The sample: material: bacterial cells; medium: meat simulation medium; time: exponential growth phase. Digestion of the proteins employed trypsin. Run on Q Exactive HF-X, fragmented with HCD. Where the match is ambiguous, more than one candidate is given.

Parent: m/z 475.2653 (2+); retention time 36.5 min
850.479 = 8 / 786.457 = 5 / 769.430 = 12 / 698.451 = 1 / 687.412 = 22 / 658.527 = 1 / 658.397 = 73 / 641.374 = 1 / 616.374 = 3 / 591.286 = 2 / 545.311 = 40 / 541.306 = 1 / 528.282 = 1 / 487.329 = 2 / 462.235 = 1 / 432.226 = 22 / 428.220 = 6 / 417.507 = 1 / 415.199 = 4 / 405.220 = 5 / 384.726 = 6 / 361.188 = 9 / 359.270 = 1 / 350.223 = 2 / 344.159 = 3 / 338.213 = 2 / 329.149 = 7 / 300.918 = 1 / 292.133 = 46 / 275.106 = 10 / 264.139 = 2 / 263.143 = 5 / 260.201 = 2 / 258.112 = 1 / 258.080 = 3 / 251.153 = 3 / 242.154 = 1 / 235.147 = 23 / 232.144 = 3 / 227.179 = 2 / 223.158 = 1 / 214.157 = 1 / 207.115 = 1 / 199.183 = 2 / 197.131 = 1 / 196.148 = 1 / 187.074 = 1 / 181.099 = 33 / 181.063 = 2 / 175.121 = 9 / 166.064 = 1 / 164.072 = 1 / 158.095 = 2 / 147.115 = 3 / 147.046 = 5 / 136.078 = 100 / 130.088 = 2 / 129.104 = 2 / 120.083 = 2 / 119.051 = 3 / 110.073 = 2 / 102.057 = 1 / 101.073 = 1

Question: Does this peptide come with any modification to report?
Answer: Nope.

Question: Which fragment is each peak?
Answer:
| m/z | ion |
|---|---|
| 175.12 | y1 |
| 361.19 | y3 |
| 432.23 | y4 |
| 545.31 | y5 |
| 658.40 | y6 |
| 786.46 | y7 |
| 292.13 | b2 |
| 405.22 | b3 |
| 158.10 | y1-17 |
| 344.16 | y3-17 |
| 415.20 | y4-17 |
| 528.28 | y5-17 |
| 641.37 | y6-17 |
| 769.43 | y7-17 |
| 384.73 | y7-18^2+ |
| 275.11 | b2-17 |
| 264.14 | a2 |
| 187.07 | int(GE) |
| 199.18 | int(II-28) |
| 214.16 | int(QI-28) |
| 227.18 | int(II) |
| 242.15 | int(QI) |
| 258.11 | int(AGE) |
| 101.07 | Imm-Q |
| 102.06 | Imm-E |
| 136.08 | Imm-Y |

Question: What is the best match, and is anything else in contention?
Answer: YQIIAGER - confident
Probably co-isolated: VYAEQVIK (2+), giving y1 147.12, y2 260.20, b2 263.14, y3 359.27, y4 487.33, b5 591.29, y5 616.37, y6 687.41, y7 850.48